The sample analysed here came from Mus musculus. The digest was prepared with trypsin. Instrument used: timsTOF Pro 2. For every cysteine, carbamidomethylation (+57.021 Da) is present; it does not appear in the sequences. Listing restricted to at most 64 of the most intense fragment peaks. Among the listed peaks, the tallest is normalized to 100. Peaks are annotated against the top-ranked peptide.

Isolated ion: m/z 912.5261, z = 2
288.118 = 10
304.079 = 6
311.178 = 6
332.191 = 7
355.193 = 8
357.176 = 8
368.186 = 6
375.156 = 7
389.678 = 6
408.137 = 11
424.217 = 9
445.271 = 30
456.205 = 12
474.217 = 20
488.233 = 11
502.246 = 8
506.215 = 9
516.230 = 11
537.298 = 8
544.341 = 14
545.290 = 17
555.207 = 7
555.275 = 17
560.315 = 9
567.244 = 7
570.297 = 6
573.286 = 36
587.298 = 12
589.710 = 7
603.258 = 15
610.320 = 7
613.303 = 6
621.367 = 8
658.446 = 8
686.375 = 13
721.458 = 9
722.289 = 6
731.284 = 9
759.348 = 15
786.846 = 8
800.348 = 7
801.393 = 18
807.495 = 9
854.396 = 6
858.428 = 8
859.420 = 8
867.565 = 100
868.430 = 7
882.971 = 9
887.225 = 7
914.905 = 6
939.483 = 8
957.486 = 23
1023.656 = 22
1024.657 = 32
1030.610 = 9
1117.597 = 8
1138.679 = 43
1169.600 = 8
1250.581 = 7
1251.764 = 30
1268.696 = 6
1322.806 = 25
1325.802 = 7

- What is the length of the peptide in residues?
  The peptide has 18 residues.

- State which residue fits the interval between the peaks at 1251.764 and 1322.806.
  Spacing 71.042 -> alanine (A), residue mass 71.037.

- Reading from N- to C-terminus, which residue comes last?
  Lysine, i.e. K.

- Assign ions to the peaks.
  332.19	y3 +ANK
445.27	y4 +L
544.34	y5 +V
867.57	y8 +PIL
1023.66	y10 +GV
1138.68	y11 +D
1251.76	y12 +L
1322.81	y13 +A
502.25	b5
573.29	b6 +A
686.38	b7 +L
801.39	b8 +D
858.43	b9 +G
957.49	b10 +V
355.19	b4-H2O
555.28	b6-H2O
939.48	b10-H2O
545.29	a6
288.12	int(SEA)
357.18	int(ALDG)

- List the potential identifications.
  VVSSEALDGVPILVLANK, 99%

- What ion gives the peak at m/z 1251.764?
  mz=1251.764; ion=y12; description=the last 12 residues (LDGVPILVLANK), charge 1+

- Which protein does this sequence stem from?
  ADP-ribosylation factor-related protein 1 (Arfrp1, Q8BXL7), residues 118 to 135.

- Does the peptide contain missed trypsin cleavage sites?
  It has none.